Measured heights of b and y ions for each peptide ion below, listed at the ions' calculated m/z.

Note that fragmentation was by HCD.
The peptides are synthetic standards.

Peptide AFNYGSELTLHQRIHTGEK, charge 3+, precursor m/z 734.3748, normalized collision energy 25
147.11 84 y1
219.11 253 b2
276.16 56 y2
333.16 187 b3
434.22 55 y4
496.22 62 b4
660.36 75 y11^2
824.94 161 y14^2
853.45 999 y15^2
934.97 584 b16^2
934.98 584 y16^2
992.01 745 y17^2
1065.54 58 y18^2

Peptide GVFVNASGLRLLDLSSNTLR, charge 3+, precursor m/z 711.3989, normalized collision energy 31
157.10 63 b2
175.12 34 y1
288.20 7 y2
304.17 277 b3
389.25 6 y3
403.23 33 b4
501.28 11 b10^2
503.29 6 y4
517.28 5 b5
557.82 4 b11^2
588.31 17 b6
590.33 34 y5
644.37 32 y11^2
675.35 5 b7
677.36 72 y6
700.91 19 y12^2
729.43 124 y13^2
772.94 299 y14^2
790.44 115 y7
808.46 292 y15^2
845.45 9 b9
865.48 999 y16^2
905.47 71 y8
915.02 400 y17^2
979.54 7 b19^2
988.55 235 y18^2
1001.55 7 b10
1018.55 19 y9
1131.64 13 y10

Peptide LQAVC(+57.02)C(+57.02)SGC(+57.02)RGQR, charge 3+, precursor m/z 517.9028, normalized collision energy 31
175.12 23 y1
242.15 122 b2
313.19 34 b3
360.20 5 y3
367.18 4 y6^2
410.70 11 y7^2
490.71 35 y8^2
570.73 162 y9^2
572.29 3 b5
620.26 170 y10^2
655.78 999 y11^2
719.81 124 y12^2

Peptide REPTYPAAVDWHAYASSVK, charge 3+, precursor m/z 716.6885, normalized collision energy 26
147.11 333 y1
246.18 85 y2
286.15 34 b2
333.21 63 y3
372.69 187 b6^2
408.21 192 b7^2
420.25 83 y4
431.72 506 y8^2
443.72 315 b8^2
484.25 59 b4
491.28 119 y5
493.26 74 b9^2
524.76 909 y9^2
550.77 56 b10^2
582.28 208 y10^2
631.81 183 y11^2
643.81 61 b11^2
647.31 491 b5
654.35 352 y6
667.33 114 y12^2
712.34 569 b12^2
725.38 819 y7
747.86 407 b13^2
751.38 146 y14^2
815.40 256 b7
829.39 175 b14^2
862.44 498 y8
864.91 244 b15^2
886.44 436 b8
908.43 143 b16^2
931.96 68 y17^2
951.94 141 b17^2
985.51 178 b9
996.48 24 y18^2
1001.48 90 b18^2
1048.52 186 y9
1100.54 999 b10
1163.55 319 y10
1262.62 72 y11
1286.62 286 b11
1333.65 38 y12
1404.69 28 y13
1501.74 27 y14

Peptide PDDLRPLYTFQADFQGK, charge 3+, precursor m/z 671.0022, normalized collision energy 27
147.11 34 y1
204.13 161 y2
213.09 109 b2
240.13 4 y4^2
297.65 2 y5^2
299.15 26 b5^2
328.11 96 b3
332.19 73 y3
333.17 3 y6^2
347.68 18 b6^2
397.20 46 y7^2
404.22 113 b7^2
441.20 14 b4
470.73 85 y8^2
479.26 185 y4
485.75 234 b8^2
521.25 18 y9^2
536.28 332 b9^2
594.29 215 y5
597.30 113 b5
602.79 10 y10^2
609.81 114 b10^2
659.33 39 y11^2
665.33 999 y6
673.84 177 b11^2
694.35 3 b6
707.85 26 y12^2
709.36 55 b12^2
766.87 77 b13^2
785.90 37 y13^2
793.38 339 y7
807.44 127 b7
840.41 13 b14^2
842.45 141 y14^2
899.96 176 y15^2
904.44 20 b15^2
932.95 4 b16^2
940.45 204 y8
957.47 284 y16^2
970.50 201 b8
1041.50 101 y9
1071.55 180 b9
1204.56 19 y10
1218.62 104 b10
1346.67 5 b11
1414.70 9 y12
1417.71 4 b12
1532.74 5 b13
1679.81 3 b14

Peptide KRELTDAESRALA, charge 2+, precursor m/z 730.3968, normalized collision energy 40
203.14 134 y2
274.18 21 y3
285.20 272 b2
372.21 61 b6^2
407.72 65 b7^2
414.25 102 b3
430.28 58 y4
472.25 95 b8^2
515.76 53 b9^2
517.31 818 y5
527.33 65 b4
593.81 361 b10^2
629.33 111 b11^2
646.35 212 y6
666.35 174 y12^2
685.87 106 b12^2
717.39 999 y7
743.40 885 b6
814.44 136 b7
832.42 175 y8
933.46 256 y9
943.48 298 b8
1030.52 61 b9
1046.55 236 y10
1175.59 330 y11

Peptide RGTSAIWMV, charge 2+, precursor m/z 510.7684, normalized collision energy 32
118.09 105 y1
249.13 248 y2
386.71 66 b7^2
402.21 5 b4
435.21 6 y3
452.23 15 b8^2
473.25 170 b5
586.33 927 b6
772.41 999 b7
903.45 171 b8

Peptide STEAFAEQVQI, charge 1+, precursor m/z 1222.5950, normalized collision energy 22
260.16 58 y2
359.23 27 y3
389.17 39 b4
487.29 149 y4
536.24 75 b5
607.27 137 b6
616.33 89 y5
687.37 94 y6
736.31 218 b7
834.44 66 y7
864.37 413 b8
905.47 40 y8
963.44 999 b9
1091.50 306 b10

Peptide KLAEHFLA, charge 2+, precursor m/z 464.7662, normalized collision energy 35
203.14 219 y2
242.19 32 b2
290.17 374 b5^2
313.22 15 b3
350.21 81 y3
363.70 244 b6^2
420.24 59 b7^2
442.27 76 b4
487.27 82 y4
579.32 999 b5
616.31 23 y5
687.35 79 y6
726.39 252 b6
800.43 70 y7
839.48 9 b7

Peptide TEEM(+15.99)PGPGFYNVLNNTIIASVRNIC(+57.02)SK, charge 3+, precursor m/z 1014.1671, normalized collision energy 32
147.11 47 y1
231.10 549 b2
234.14 84 y2
360.14 999 b3
394.18 150 y3
482.26 31 y8^2
507.18 508 b4
507.26 31 y4
517.77 54 y9^2
574.32 78 y10^2
621.30 40 y5
630.86 33 y11^2
661.25 56 b6
681.38 44 y12^2
738.40 46 y13^2
777.40 84 y6
795.43 94 y14^2
851.97 117 y15^2
876.47 53 y7
901.50 48 y16^2
958.52 116 y17^2
962.39 23 b9
963.50 163 y8
1034.54 279 y9
1040.05 133 y18^2
1113.59 53 y19^2
1142.10 51 y20^2
1147.63 273 y10
1190.63 309 y21^2
1210.60 37 b22^2
1219.14 122 y22^2
1260.71 131 y11
1267.66 991 y23^2
1361.76 72 y12
1475.80 62 y13
1589.84 86 y14
1702.93 70 y15
1916.04 18 y17